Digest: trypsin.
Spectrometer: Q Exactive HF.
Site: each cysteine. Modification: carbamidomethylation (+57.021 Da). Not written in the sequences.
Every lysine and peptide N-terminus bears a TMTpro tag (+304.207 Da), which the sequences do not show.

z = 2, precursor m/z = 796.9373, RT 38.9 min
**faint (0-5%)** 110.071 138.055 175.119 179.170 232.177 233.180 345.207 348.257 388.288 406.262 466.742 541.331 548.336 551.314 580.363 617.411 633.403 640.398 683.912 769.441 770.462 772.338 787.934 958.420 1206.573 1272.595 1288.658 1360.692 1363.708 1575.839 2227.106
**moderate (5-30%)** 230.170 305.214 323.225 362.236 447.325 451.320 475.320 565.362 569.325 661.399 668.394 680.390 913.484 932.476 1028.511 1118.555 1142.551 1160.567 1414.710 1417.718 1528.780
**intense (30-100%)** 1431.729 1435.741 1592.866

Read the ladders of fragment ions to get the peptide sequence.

Precursor m/z 796.9373, charge 2+, neutral mass 1591.860 Da.

y series (read from the C-terminus; start 19.018, water plus a proton):
y1 451.320: +432.302 = K(+304.21)
y2 565.362: +114.042 = N
y3 680.390: +115.028 = D
y5 932.476: +252.086 = a gap, perhaps D + H
y6 1118.555: +186.079 = W
Remainder from the last y ion to MH+: 474.31 = a gap, perhaps A + V, or G + L/I, after taking off the terminal +304.21

b series read N-terminus first; origin at a proton (1.007):
b1 362.236: +361.229 = G with the terminal +304.21
b2 475.320: +113.084 = L/I
b3 661.399: +186.079 = W
b5 913.484: +252.085 = a gap, perhaps D + H
b6 1028.511: +115.027 = D
b7 1142.551: +114.040 = N
Step from the last b ion to MH+ less water: 432.31 = K(+304.21)

Reading, N- to C-terminus: GLW{252.085}DNK (unresolved stretches are given as masses). Any L could be I.

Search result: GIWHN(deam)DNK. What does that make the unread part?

Gap 252.085 -> HN(deam) (252.086)
Total: 1591.860 Da calculated, 1591.860 Da from the precursor.

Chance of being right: 0.98
Identified fragments: 110.071 immonium H, 305.214 intact tag, 362.236 b(1), 447.325 a(2), 451.320 y(1), 466.742 y(5)^2, 475.320 b(2), 548.336 y(2)-NH3, 565.362 y(2), 633.403 a(3), 661.399 b(3), 680.390 y(3), 787.934 p-H2O^2, 913.484 b(5), 932.476 y(5), 1028.511 b(6), 1118.555 y(6), 1142.551 b(7), 1592.866 p